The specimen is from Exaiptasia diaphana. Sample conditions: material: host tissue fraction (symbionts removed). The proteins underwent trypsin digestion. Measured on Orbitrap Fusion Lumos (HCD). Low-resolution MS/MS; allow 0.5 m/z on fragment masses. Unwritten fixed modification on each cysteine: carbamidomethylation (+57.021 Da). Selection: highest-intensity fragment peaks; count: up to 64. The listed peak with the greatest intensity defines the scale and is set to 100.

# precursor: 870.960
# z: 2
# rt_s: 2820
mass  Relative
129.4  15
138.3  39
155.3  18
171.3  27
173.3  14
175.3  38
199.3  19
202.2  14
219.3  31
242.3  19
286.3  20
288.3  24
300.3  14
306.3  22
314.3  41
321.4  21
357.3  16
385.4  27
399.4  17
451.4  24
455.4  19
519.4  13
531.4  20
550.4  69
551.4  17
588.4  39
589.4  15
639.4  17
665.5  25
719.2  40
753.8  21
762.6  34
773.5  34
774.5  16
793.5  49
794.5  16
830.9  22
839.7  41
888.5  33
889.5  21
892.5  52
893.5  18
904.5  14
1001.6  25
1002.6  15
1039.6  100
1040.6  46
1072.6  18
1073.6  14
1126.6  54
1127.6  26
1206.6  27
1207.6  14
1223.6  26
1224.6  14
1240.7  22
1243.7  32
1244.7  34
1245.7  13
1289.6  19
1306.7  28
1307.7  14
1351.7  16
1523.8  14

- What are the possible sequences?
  {"VVDALGNAIDGQGPISSK": "99%"}

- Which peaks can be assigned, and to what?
  171.3 [a2+] | 199.3 [b2+] | 286.3 [a3+] | 314.3 [b3+] | 321.4 [y3+] | 357.3 [a4+] | 385.4 [b4+] | 531.4 [y5+] | 588.4 [y6+] | 589.4 [y6+ M+1] | 773.5 [y8+] | 774.5 [y8+ M+1] | 888.5 [y9+] | 889.5 [y9+ M+1] | 1001.6 [y10+] | 1002.6 [y10+ M+1] | 1072.6 [y11+] | 1073.6 [y11+ M+1] | 1243.7 [y13+]

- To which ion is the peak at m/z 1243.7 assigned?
  The peak at m/z 1243.7 is assigned to y13+, which represents the last 13 residues (GNAIDGQGPISSK), charge 1+.